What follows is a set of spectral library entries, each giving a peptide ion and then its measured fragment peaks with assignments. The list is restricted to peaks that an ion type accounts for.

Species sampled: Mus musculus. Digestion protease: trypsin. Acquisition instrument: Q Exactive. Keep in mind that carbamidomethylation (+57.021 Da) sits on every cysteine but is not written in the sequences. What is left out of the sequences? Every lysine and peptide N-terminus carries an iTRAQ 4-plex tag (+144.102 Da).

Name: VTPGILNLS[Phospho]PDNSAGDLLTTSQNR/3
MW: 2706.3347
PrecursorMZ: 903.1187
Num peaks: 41
145.109 265 cleaved tag
155.082 117 PG internal
158.093 56 y1-NH3
159.076 45 SA internal
175.119 234 y1
202.082 50 NS internal
213.087 151 PD internal
216.182 117 a1
228.134 132 LN internal
244.092 47 AGD internal
244.176 271 b1
268.166 188 PGI internal
272.136 45 y2-NH3
289.162 127 y2
327.130 168 PDN internal
327.216 40 b2-H2O
341.219 58 ILN internal
345.225 476 b2
369.214 47 TPGI internal
400.196 54 y3-NH3
417.219 98 y3
487.228 41 y4-NH3
493.168 48 LS[Phospho]PD internal
495.293 174 PGILN internal
499.300 681 b4
504.254 373 y4
584.388 279 a5
605.300 477 y5
612.384 890 b5
689.320 48 y6-NH3
706.348 999 y6
725.467 341 b6
819.432 532 y7
839.509 275 b7
914.504 54 y8-H2O
932.515 509 y8
1021.617 56 b9-H3PO4
1047.538 147 y9
1104.566 429 y10
1175.599 332 y11
1262.629 164 y12
Est. probability: 98%

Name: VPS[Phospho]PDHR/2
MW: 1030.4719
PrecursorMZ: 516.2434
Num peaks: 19
110.072 116 Imm-H
112.087 71 Imm-R-NH3
145.109 344 cleaved tag
157.108 38 y1-H2O
158.093 53 y1-NH3
175.119 384 y1
216.183 149 a1
244.177 135 b1
265.058 35 PS[Phospho] internal
294.167 100 y2-H2O
295.151 47 y2-NH3
312.178 999 y2
410.253 99 b3-H3PO4
506.247 19 y4-H2O
524.257 115 y4
593.280 36 y5-H3PO4
622.333 35 b5-H3PO4
690.332 460 y6-H3PO4
759.390 16 b6-H3PO4
Est. probability: 99%

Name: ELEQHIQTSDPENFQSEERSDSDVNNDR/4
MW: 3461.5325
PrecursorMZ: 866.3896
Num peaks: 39
101.071 61 Imm-Q
102.055 39 Imm-E
110.072 999 Imm-H
112.087 40 Imm-R-NH3
120.081 52 Imm-F
145.109 96 cleaved tag
158.092 43 y1-NH3
175.119 403 y1
199.108 47 PE-CO internal
213.087 41 DP internal
223.155 45 HI-CO internal
227.103 77 PE internal
242.150 34 IQ internal
246.156 44 a1
251.150 35 HI internal
274.152 111 b1
341.145 84 PEN internal
387.236 77 b2
391.202 415 b5++
447.744 72 b6++
501.205 34 y4-NH3
511.773 103 b7++
516.279 224 b3
518.232 35 y4
553.291 41 b8-H2O++
616.344 70 a4
617.300 299 y5
644.338 618 b4
653.784 54 y11++
663.325 61 b10++
753.402 132 a5
781.397 216 b5
819.359 157 y7
894.485 44 b6
956.405 78 y16++
1021.415 42 y9
1060.946 92 y18-NH3++
1069.454 358 y18++
1276.518 37 y22-NH3++
Est. probability: 99%